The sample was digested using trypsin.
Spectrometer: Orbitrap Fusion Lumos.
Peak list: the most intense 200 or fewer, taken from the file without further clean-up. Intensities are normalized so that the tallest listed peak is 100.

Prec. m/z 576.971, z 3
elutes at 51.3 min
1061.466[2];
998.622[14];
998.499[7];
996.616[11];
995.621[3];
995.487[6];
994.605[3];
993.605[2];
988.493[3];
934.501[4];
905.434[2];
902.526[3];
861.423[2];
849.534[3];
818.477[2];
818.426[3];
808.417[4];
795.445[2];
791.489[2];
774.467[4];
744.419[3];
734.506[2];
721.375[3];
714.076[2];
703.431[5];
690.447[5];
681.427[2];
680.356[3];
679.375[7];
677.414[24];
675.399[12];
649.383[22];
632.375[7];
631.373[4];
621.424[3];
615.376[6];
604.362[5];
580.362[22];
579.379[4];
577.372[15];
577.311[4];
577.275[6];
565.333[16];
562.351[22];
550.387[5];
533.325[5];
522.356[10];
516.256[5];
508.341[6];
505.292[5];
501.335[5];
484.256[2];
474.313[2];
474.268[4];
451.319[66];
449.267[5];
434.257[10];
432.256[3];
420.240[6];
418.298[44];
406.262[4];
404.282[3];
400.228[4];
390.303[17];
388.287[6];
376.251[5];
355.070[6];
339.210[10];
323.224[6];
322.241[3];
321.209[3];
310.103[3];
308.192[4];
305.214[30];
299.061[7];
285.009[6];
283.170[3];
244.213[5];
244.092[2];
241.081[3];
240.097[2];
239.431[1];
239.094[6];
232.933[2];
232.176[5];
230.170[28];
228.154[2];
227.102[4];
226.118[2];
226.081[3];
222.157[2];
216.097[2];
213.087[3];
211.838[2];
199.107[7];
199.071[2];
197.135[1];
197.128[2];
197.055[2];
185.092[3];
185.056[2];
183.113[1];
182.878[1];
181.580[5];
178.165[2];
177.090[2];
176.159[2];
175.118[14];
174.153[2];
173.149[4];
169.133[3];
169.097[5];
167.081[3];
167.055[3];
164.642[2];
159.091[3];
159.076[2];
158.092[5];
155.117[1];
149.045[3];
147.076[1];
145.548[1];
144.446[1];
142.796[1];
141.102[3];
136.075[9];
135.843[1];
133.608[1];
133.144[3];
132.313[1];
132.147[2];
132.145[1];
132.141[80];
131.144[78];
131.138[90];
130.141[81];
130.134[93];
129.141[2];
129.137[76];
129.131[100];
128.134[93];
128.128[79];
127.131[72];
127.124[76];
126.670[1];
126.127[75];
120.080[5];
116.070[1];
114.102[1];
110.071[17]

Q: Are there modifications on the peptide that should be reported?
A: Yes, modified as follows: a TMTpro tag on the N-terminus, oxidation on M2 and a TMTpro tag on K9.

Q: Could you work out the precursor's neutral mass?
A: 1727.891 Da, the result of (m/z minus 1.00728) times 3.

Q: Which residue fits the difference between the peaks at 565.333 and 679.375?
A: The interval measures 114.042 and matches asparagine (N), residue mass 114.043.

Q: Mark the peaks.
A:
- y1, 451.319
- y2, 580.362
- y3, 677.414
- y3^2+, 339.210
- b1, 418.298
- b2, 565.333
- b3, 679.375
- b4, 808.417
- y2-18, 562.351
- b2-64, 501.335
- b3-64, 615.376
- b4-64, 744.419
- b6-64, 988.493
- a1, 390.303
- whole tag, 305.214
- tag reporter, 126.127
- tag reporter, 127.124
- tag reporter, 127.131
- tag reporter, 128.128
- tag reporter, 128.134
- tag reporter, 129.131
- tag reporter, 129.137
- tag reporter, 129.141
- tag reporter, 130.134
- tag reporter, 130.141
- tag reporter, 131.138
- tag reporter, 131.144
- tag reporter, 132.141
- tag reporter, 132.145
- tag reporter, 132.147
- tag reporter, 133.144

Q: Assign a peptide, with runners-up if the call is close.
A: [+304.2071]-IM[+15.9949]NEEDPEK[+304.2071] (confident, 99%)

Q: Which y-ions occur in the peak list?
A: y1, y2 and y3.

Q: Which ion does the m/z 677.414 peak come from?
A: The peak at m/z 677.414 comes from y3, that is, the last 3 residues (PEK), charge 1+.

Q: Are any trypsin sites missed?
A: None present.

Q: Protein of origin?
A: PAT complex subunit CCDC47 (Ccdc47, Q9D024), residues 444 to 452.